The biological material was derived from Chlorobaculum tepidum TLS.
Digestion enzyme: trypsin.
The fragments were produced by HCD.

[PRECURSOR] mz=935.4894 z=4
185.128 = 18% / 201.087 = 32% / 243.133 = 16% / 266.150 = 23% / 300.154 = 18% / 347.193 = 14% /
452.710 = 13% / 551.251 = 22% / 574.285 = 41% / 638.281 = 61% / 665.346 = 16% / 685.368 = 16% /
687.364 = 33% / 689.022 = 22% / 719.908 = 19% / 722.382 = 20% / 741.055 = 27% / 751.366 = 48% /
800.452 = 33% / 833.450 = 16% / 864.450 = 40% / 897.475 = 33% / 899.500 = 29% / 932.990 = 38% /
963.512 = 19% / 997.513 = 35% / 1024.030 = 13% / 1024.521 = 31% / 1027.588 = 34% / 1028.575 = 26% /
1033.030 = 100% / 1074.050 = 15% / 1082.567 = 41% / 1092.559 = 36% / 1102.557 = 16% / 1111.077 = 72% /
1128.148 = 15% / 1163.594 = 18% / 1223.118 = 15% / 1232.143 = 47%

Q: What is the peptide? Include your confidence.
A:
#1 TALRNELTKPVNTPEEAEAVGIELAEVLLSM[+15.9949]GAEK: firm

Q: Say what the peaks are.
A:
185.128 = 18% [int AL] / 201.087 = 32% [int EA] / 243.133 = 16% [int EL] / 266.150 = 23% [unknown] / 300.154 = 18% [int EAV] / 347.193 = 14% [y3+] /
452.710 = 13% [unknown] / 551.251 = 22% [y5+] / 574.285 = 41% [y6-CH4SO+] / 638.281 = 61% [y6+] / 665.346 = 16% [b18+++] / 685.368 = 16% [b6+] /
687.364 = 33% [y7-CH4SO+] / 689.022 = 22% [b19+++] / 719.908 = 19% [b13++] / 722.382 = 20% [unknown] / 741.055 = 27% [b21+++] / 751.366 = 48% [y7+] /
800.452 = 33% [y8-CH4SO+] / 833.450 = 16% [unknown] / 864.450 = 40% [y8+] / 897.475 = 33% [b16++] / 899.500 = 29% [b8+] / 932.990 = 38% [b17++] /
963.512 = 19% [y9+] / 997.513 = 35% [b18++] / 1024.030 = 13% [b19-H2O++] / 1024.521 = 31% [b19-NH3++] / 1027.588 = 34% [b9+] / 1028.575 = 26% [unknown] /
1033.030 = 100% [b19++] / 1074.050 = 15% [b20-NH3++] / 1082.567 = 41% [b20++] / 1092.559 = 36% [y10+] / 1102.557 = 16% [y21++] / 1111.077 = 72% [b21++] /
1128.148 = 15% [unknown] / 1163.594 = 18% [y11+] / 1223.118 = 15% [unknown] / 1232.143 = 47% [b23++]